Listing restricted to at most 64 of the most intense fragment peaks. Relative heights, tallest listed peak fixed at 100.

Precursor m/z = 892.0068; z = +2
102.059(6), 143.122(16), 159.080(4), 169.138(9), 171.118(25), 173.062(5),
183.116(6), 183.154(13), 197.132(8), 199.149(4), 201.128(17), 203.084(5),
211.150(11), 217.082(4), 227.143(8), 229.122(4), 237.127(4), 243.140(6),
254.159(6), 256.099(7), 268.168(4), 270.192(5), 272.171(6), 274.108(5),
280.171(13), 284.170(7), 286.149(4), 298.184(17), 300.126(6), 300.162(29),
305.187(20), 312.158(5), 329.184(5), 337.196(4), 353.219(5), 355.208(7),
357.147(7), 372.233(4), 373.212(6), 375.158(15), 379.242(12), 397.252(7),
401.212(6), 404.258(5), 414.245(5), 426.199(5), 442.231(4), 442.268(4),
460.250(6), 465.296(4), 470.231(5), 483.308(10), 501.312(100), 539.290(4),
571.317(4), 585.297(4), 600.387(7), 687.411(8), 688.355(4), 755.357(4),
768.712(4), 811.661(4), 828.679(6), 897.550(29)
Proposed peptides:
#1 GLEVTDTGIPISVPVGTK, probability 90%
Formula: C79H135N19O27
Calculated mass: 1781.9775 Da
Mass error: +12.1 ppm
Residues the ladder does not order: G1-L2, V4-I9, P10-I11, G16-K18
Peak annotations:
mz,ion
305.187,y3
404.258,y4
501.312,y5
600.387,y6
687.411,y7
897.550,y9
171.118,b2
300.162,b3
483.308,y5-H2O
755.357,b8-H2O
143.122,a2
272.171,a3
159.080,internal-TG
169.138,internal-VP-CO
183.116,internal-VT-H2O
183.154,internal-IP-CO
197.132,internal-VP
201.128,internal-VT
211.150,internal-IP
217.082,internal-TD
229.122,internal-EV
243.140,internal-LE
254.159,internal-PVG
256.099,internal-DTG-H2O
268.168,internal-GIP
274.108,internal-DTG
280.171,internal-PIS-H2O
284.170,internal-SVP
298.184,internal-PIS
353.219,internal-VPVG
355.208,internal-PVGT
375.158,internal-TDTG
397.252,internal-PISV
102.059,Imm-E

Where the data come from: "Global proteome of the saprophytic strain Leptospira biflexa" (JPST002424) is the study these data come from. Experimental condition: organism: Leptospira biflexa; strain: serovar Patoc strain Patoc 1 (Paris); fraction: gel section 9. Protein cleavage by trypsin. Instrument for these spectra: Q Exactive.